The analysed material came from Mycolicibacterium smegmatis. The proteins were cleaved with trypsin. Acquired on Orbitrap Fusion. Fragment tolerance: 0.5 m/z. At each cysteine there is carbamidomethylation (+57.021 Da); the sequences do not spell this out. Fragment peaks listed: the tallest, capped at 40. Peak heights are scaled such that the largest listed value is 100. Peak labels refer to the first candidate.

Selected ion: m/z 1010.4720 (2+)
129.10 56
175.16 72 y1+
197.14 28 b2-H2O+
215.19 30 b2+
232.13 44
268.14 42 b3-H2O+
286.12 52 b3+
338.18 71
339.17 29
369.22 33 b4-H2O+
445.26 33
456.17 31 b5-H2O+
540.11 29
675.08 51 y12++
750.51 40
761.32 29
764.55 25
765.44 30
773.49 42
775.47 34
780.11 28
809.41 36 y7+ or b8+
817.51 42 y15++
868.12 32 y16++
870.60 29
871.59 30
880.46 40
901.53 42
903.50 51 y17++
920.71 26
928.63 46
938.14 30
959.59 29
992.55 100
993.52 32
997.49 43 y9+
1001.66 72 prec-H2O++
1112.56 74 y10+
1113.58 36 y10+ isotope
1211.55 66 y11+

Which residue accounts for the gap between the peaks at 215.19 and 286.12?
Taking the difference yields 70.93, in agreement with alanine (A), residue mass 71.04.

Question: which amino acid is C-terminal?
It is arginine (R).

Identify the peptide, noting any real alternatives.
[Acetyl]-ATATSPTHVDSTTSGNQFR
Probability: 0.99

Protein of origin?
Integral membrane protein (MSMEI_1494, I7FYD3), residues 2 to 20.

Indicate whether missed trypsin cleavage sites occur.
Count: 0.